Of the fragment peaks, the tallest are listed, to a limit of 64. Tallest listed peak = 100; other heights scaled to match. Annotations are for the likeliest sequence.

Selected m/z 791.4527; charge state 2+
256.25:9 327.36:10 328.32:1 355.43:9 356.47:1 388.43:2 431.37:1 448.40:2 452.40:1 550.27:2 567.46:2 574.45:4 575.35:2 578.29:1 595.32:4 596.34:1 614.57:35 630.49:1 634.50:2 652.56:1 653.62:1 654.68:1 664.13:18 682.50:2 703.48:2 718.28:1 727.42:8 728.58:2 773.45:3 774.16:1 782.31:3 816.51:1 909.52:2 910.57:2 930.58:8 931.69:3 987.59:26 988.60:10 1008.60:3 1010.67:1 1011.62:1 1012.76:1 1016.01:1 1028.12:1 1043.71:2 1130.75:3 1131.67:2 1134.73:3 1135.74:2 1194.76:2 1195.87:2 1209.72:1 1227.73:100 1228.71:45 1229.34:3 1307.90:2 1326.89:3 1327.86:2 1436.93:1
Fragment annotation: b3 256.25, a4 327.36, b4 355.43, b4 M+1 356.47, y4 574.45, y10++ 614.57, y11++ 664.13, y5 703.48, y7 930.58, y7 M+1 931.69, b10 1008.60, y9 1130.75, y9 M+1 1131.67, b11 1194.76, y10 1227.73, y10 M+1 1228.71, y11 1326.89, y11 M+1 1327.86
Peptide matches: {"VGVVPSINLEWIQK": "99%"}
PTMs: none
Chemical formula: C74H120N18O20
Explained intensity: 71%
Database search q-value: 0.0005
Precursor neutral mass: 1580.891 Da
Order not fixed by the main ion series: V1-V3, S6-I7, N8-L9, I12-K14

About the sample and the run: The study's record names Bathymodiolus thermophilus and Bathymodiolus azoricus. The sample: material: gill tissue. The protein sample was treated with trypsin for digestion. MS2 resolution: low (0.5 m/z tolerance).